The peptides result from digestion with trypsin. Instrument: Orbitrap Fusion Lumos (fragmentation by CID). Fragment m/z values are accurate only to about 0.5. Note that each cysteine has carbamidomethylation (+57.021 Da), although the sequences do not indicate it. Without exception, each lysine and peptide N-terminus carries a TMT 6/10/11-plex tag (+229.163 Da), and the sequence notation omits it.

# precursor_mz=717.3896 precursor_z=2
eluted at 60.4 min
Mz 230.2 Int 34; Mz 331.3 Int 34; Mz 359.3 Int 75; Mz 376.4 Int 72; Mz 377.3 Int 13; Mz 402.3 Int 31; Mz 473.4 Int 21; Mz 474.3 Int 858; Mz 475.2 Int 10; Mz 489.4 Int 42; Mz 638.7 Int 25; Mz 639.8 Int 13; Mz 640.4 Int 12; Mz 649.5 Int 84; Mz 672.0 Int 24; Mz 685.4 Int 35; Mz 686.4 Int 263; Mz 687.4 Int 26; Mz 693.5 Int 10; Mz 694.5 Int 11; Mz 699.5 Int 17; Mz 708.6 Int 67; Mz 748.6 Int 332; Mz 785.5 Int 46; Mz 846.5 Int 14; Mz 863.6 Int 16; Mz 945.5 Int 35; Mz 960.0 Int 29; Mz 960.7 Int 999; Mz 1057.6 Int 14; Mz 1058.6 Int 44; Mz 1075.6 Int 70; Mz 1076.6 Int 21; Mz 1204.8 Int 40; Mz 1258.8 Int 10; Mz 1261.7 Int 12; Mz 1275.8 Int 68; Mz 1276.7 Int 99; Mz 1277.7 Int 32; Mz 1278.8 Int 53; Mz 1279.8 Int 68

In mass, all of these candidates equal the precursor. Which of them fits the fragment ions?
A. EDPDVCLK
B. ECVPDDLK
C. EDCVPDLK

Option A: EDPDVCLK. Per candidate, the matched b and y ions number 13 for A, 6 for B and 8 for C.

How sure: 99%
Peak annotations: a1 331.3 | y1 376.4 | y1 M+1 377.3 | b2 474.3 | b2 M+1 475.2 | y2 489.4 | y3 649.5 | b4 686.4 | b4 M+1 687.4 | precursor-H2O 2+ 708.6 | y4 748.6 | b5 785.5 | y5-NH3 846.5 | b6 945.5 | y6 960.7 | y7-H2O 1057.6 | y7 1075.6 | y7 M+1 1076.6